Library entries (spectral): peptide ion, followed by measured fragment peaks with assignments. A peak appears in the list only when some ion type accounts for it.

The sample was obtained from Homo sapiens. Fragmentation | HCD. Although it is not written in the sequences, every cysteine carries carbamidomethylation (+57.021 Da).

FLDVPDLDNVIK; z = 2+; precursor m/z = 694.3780
m/z: 120.081 | I: 88 [Imm-F]
m/z: 129.102 | I: 9 [y1-H2O]
m/z: 130.086 | I: 5 [y1-NH3]
m/z: 147.113 | I: 9 [y1]
m/z: 185.092 | I: 1 [int(PD-CO)]
m/z: 197.129 | I: 1 [int(VP)]
m/z: 201.124 | I: 6 [int(LD-CO)]
m/z: 213.087 | I: 5 [int(PD)]
m/z: 214.119 | I: 1 [int(NV)]
m/z: 229.117 | I: 6 [int(LD)]
m/z: 233.165 | I: 60 [a2]
m/z: 260.197 | I: 6 [y2]
m/z: 261.160 | I: 34 [b2]
m/z: 326.171 | I: 3 [int(PDL)]
m/z: 328.185 | I: 1 [int(LDV)]
m/z: 329.145 | I: 2 [int(DNV)]
m/z: 359.264 | I: 1 [y3]
m/z: 376.186 | I: 96 [b3]
m/z: 441.198 | I: 7 [int(PDLD)]
m/z: 442.227 | I: 1 [int(LDNV)]
m/z: 447.260 | I: 14 [a4]
m/z: 457.254 | I: 10 [y8^2]
m/z: 473.307 | I: 8 [y4]
m/z: 475.255 | I: 3 [b4]
m/z: 555.237 | I: 8 [int(PDLDN)]
m/z: 654.307 | I: 19 [int(PDLDNV)]
m/z: 701.417 | I: 11 [y6]
m/z: 896.464 | I: 5 [y8-NH3]
m/z: 913.499 | I: 100 [y8]
m/z: 1012.560 | I: 7 [y9]
m/z: 1127.594 | I: 25 [y10]
Reliability: 0.99

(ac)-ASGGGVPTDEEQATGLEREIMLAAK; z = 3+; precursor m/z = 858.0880
m/z: 101.071 | I: 7 [Imm-Q]
m/z: 102.055 | I: 5 [Imm-E]
m/z: 129.102 | I: 13 [y1-H2O]
m/z: 130.086 | I: 7 [y1-NH3]
m/z: 147.113 | I: 13 [y1]
m/z: 171.114 | I: 3 [int(GL)]
m/z: 183.077 | I: 3 [b2-H2O]
m/z: 197.128 | I: 2 [int(VP)]
m/z: 199.107 | I: 2 [int(PT)]
m/z: 201.087 | I: 5 [b2]
m/z: 201.123 | I: 15 [y2-NH3]
m/z: 202.083 | I: 3 [int(SGG)]
m/z: 215.138 | I: 6 [int(LE-CO)]
m/z: 218.151 | I: 9 [y2]
m/z: 240.097 | I: 12 [b3-H2O]
m/z: 243.135 | I: 7 [int(LE)]
m/z: 258.108 | I: 12 [b3]
m/z: 259.103 | I: 32 [int(SGGG)]
m/z: 289.187 | I: 8 [y3]
m/z: 297.119 | I: 5 [b4-H2O]
m/z: 315.130 | I: 34 [b4]
m/z: 354.139 | I: 8 [b5-H2O]
m/z: 358.172 | I: 9 [int(QATG)]
m/z: 372.150 | I: 60 [b5]
m/z: 402.272 | I: 2 [y4]
m/z: 443.174 | I: 3 [int(PTDE)]
m/z: 471.217 | I: 5 [b6]
m/z: 533.312 | I: 2 [y5]
m/z: 572.219 | I: 5 [int(PTDEE)]
m/z: 894.952 | I: 6 [y16^2]
m/z: 943.453 | I: 6 [y17-H2O^2]
m/z: 952.471 | I: 6 [y17^2]
m/z: 1002.992 | I: 5 [y18^2]
m/z: 1003.493 | I: 6 [y18^2 iso1]
m/z: 1043.014 | I: 9 [y19-NH3^2]
m/z: 1051.526 | I: 100 [y19^2]
Reliability: 0.99

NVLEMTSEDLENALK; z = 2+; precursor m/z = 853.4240
m/z: 102.055 | I: 10 [Imm-E]
m/z: 104.053 | I: 3 [Imm-M]
m/z: 129.102 | I: 13 [y1-H2O]
m/z: 130.086 | I: 11 [y1-NH3]
m/z: 147.112 | I: 21 [y1]
m/z: 186.124 | I: 100 [a2]
m/z: 199.071 | I: 3 [int(SE-H2O)]
m/z: 201.123 | I: 22 [int(DL-CO)]
m/z: 214.119 | I: 74 [b2]
m/z: 215.139 | I: 10 [int(LE-CO)]
m/z: 217.082 | I: 3 [int(SE)]
m/z: 229.116 | I: 4 [int(DL)]
m/z: 243.133 | I: 32 [int(LE)]
m/z: 260.199 | I: 3 [y2]
m/z: 261.090 | I: 2 [int(EM)]
m/z: 299.209 | I: 3 [a3]
m/z: 309.189 | I: 3 [b3-H2O]
m/z: 327.202 | I: 34 [b3]
m/z: 331.233 | I: 3 [y3]
m/z: 374.175 | I: 4 [int(LEM)]
m/z: 428.251 | I: 4 [y4-NH3]
m/z: 445.277 | I: 12 [y4]
m/z: 456.245 | I: 21 [b4]
m/z: 475.218 | I: 5 [int(LEMT)]
m/z: 574.317 | I: 5 [y5]
m/z: 687.396 | I: 10 [y6]
m/z: 802.426 | I: 10 [y7]
m/z: 931.474 | I: 5 [y8]
m/z: 1018.502 | I: 29 [y9]
m/z: 1119.551 | I: 38 [y10]
m/z: 1250.591 | I: 30 [y11]
m/z: 1361.610 | I: 5 [y12-H2O]
m/z: 1379.638 | I: 27 [y12]
m/z: 1492.730 | I: 19 [y13]
Reliability: 0.99